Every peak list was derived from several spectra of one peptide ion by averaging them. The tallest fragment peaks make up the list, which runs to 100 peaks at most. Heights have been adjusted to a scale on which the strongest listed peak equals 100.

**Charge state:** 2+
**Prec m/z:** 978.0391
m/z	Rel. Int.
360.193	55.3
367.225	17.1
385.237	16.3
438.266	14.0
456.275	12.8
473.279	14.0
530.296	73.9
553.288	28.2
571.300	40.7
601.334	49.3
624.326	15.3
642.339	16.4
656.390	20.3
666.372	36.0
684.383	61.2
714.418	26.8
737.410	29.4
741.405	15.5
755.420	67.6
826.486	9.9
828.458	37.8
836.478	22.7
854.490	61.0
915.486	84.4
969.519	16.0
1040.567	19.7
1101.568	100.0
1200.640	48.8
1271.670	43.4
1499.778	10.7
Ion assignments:
- y3+ +GQR, 360.19
- y4+ +I, 473.28
- y5+ +G, 530.30
- y6+ +A, 601.33
- y7+ +L, 714.42
- y8+ +N, 828.46
- y9+ +S, 915.49
- y10+ +W, 1101.57
- y11+ +V, 1200.64
- y12+ +A, 1271.67
- y14+ +DI, 1499.78
- b4+, 385.24
- b5+ +A, 456.28
- b6+ +D, 571.30
- b7+ +I, 684.38
- b8+ +A, 755.42
- b9+ +V, 854.49
- b10+ +W, 1040.57
- b4-H2O+, 367.23
- b5-H2O+, 438.27
- b6-H2O+, 553.29
- b7-H2O+, 666.37
- b8-H2O+, 737.41
- b9-H2O+, 836.48
- a7+, 656.39
- a9+, 826.49
- parent-NH3++, 969.52
Shortlist:
- GLTIADIAVWSNLAGIGQR, probability 0.99
Modifications: none | Molecular formula: C87H143N25O26 | Calculated mass: 1954.0636 Da | Intensity explained: 96% | Residues the ladder does not order: G1-I4, G17-R19

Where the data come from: The specimen is from Zea mays. Fragmentation by CID.